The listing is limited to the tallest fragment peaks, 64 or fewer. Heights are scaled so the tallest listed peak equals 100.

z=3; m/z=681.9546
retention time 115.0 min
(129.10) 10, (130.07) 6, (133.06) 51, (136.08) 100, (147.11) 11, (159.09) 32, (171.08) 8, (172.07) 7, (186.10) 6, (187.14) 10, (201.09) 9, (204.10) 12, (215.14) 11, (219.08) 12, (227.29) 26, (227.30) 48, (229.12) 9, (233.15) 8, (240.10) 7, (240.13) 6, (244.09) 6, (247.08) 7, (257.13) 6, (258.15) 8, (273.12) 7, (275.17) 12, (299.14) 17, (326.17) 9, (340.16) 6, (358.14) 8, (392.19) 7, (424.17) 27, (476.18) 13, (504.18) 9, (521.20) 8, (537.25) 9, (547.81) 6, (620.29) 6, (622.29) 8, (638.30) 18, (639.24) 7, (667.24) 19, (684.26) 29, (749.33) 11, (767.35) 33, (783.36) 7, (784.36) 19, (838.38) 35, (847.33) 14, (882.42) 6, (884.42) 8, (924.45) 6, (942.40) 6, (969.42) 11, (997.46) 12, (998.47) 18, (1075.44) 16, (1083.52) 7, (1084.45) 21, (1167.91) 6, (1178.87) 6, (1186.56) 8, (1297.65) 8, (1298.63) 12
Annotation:
y1 147.11
y2 275.17
y3 424.17
y4 537.25
y5 638.30
y6 767.35
y7 838.38
y8 969.42
y9 1084.45
b6 684.26
b7 847.33
b9 1075.44
y1-H2O 129.10
y2-NH3 258.15
y5-H2O 620.29
y6-H2O 749.33
b6-NH3 667.24
b8-H2O 942.40
a2 299.14
GN internal 172.07
TL-CO internal 187.14
AE internal 201.09
TL internal 215.14
DM-CO internal 219.08
ID internal 229.12
NE internal 244.09
DM internal 247.08
GGNE internal 358.14
YID internal 392.19
Imm-Y 136.08
Putative peptide: YYGGNEYIDMAETLC[+45.9877]QK
Confidence in the match: secure
Formula: C88H130N20O30S3 | Calculated mass: 2042.8424 Da | Precursor mass error: -0.2 ppm | Intensity explained: 55% | Cleavages seen: 11 of 16 | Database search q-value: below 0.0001 | Measured neutral mass: 2042.842 Da

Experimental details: Origin (species): Arabidopsis thaliana. The sample: strain: Col-0; material: seedlings, 7-day-old; extract: streptavidin pull-down of biotinylated proteins, on-bead trypsin digest. Protease for the digest: trypsin. Measured on Orbitrap Exploris 480 (HCD).